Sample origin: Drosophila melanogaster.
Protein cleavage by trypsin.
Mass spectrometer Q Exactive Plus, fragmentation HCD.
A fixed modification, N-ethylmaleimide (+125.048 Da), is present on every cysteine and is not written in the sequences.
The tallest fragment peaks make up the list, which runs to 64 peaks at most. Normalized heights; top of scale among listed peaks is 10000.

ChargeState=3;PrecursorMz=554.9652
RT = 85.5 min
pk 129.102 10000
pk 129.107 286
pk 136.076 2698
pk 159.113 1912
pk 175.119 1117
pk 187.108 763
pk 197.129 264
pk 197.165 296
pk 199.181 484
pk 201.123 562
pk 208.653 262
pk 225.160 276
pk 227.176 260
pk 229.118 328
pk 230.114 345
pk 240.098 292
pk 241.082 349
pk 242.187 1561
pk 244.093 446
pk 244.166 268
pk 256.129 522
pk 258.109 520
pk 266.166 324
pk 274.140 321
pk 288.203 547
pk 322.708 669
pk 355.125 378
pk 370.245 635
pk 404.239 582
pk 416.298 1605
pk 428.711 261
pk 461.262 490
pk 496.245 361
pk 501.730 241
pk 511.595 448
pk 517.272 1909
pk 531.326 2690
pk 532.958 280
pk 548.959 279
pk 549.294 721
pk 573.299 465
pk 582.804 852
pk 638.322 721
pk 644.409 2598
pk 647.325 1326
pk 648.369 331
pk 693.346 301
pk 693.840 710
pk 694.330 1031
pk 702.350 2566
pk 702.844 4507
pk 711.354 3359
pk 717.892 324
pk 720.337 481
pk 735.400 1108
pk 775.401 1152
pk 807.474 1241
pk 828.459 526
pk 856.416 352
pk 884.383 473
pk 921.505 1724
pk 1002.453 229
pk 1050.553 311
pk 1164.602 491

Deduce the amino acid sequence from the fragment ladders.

The 3+ precursor ion, m/z 554.9652, has neutral mass 1661.874 Da.

We read the y series from the C-terminus, starting from water plus a proton (19.018):
y1 175.119: +156.101 = R
y2 288.203: +113.084 = L/I
y3 416.298: +128.095 = K
y4 531.326: +115.028 = D
y5 644.409: +113.083 = L/I
y6 807.474: +163.065 = Y
y8 1050.553: +243.079 = a gap that may be D + Q, or E + N (this step gives no order)
y9 1164.602: +114.049 = N
Remaining mass between the last y ion and MH+: 498.28 = a gap of unknown composition

b ladder from the N-terminus, baseline proton = 1.007:
b2 242.187: +241.180 = a gap that may be K + L/I (this step gives no order)
b3 370.245: +128.058 = Q
b(n) 856.416: +486.171 = a gap of unknown composition

Joining the ladders at b 370.245 and y 1164.602: 129.04 = E

So far the sequence reads <gap 241.180>QEN<gap 243.079>YLDKLR, with masses in place of the unread parts. I and L are not distinguished.

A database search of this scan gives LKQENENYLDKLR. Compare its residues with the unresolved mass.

241.180 Da is LK, whose residues add up to 241.179.
243.079 Da is EN, whose residues add up to 243.086.
The peptide's calculated mass is 1661.874 Da.

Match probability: 99%
Fragment ions:
175.12 y1+
288.20 y2+
416.30 y3+
208.65 y3++
531.33 y4+
266.17 y4++
644.41 y5+
322.71 y5++
807.47 y6+
404.24 y6++
461.26 y7++
1050.55 y8+
1164.60 y9+
582.80 y9++
647.33 y10++
711.35 y11++
775.40 y12++
242.19 b2+
370.25 b3+
856.42 b7+
428.71 b7++
517.27 y8-NH3++
638.32 y10-H2O++
702.35 y11-H2O++
702.84 y11-NH3++
225.16 b2-NH3+
1002.45 b8-NH3+
501.73 b8-NH3++
548.96 p-H2O+++
549.29 p-NH3+++
201.12 int(LD-CO)
229.12 int(LD)
230.11 int(QE-CO)
240.10 int(QE-H2O)
244.09 int(EN)
258.11 int(QE)
136.08 immonium Y